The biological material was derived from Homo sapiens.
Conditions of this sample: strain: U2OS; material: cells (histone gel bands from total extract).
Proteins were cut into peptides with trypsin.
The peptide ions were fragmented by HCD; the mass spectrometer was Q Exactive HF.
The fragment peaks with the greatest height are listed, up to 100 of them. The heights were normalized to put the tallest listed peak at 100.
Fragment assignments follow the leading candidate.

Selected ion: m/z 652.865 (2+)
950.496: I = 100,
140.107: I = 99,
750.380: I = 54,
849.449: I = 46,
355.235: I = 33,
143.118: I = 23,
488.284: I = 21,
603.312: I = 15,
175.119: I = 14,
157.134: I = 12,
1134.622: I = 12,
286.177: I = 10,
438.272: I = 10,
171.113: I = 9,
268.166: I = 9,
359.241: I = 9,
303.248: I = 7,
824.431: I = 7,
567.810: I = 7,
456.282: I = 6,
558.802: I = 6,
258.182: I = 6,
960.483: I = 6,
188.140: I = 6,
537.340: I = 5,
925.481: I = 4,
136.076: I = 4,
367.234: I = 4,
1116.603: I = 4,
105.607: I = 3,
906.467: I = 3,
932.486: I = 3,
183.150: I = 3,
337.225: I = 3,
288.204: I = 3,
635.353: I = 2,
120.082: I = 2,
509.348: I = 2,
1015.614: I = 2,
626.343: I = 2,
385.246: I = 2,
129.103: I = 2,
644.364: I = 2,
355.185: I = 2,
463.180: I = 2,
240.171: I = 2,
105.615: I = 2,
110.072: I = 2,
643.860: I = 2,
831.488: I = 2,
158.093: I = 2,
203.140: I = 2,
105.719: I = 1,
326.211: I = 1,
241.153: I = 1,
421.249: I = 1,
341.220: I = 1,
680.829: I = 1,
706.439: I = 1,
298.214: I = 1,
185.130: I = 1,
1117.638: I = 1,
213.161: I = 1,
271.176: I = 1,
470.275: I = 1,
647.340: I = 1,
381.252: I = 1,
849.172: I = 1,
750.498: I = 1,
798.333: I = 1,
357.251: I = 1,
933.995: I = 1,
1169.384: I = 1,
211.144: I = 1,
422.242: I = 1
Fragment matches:
y1+ 175.119
y2+ 288.204
y3+ 359.241
y4+ 488.284
y5+ 603.312
y6+ 750.380
y7+ 849.449
y8+ 950.496
y9+ 1134.622
y9++ 567.810
b2+ 171.113
b3+ 355.235
b4+ 456.282
y1-NH3+ 158.093
y2-NH3+ 271.176
y4-H2O+ 470.275
y8-H2O+ 932.486
y9-H2O+ 1116.603
y9-H2O++ 558.802
b3-H2O+ 337.225
b4-H2O+ 438.272
b5-H2O+ 537.340
a2+ 143.118
precursor-H2O++ 643.860
int AI-CO 157.134
int AI 185.130
int K(prop)T-CO 258.182
int K(prop)T-H2O 268.166
int K(prop)T 286.177
int LK(prop) 298.214
int K(prop)TV-H2O 367.234
int K(prop)TV 385.246
int FDEA 463.180
immonium F 120.082
precursor-H2O++ isotope 644.364
Candidate: GLK(prop)TVFDEAIR, highly likely, 90%
Matched intensity: 70%; Observed mass: 1303.715 Da; Order not fixed by the main ion series: G1-L2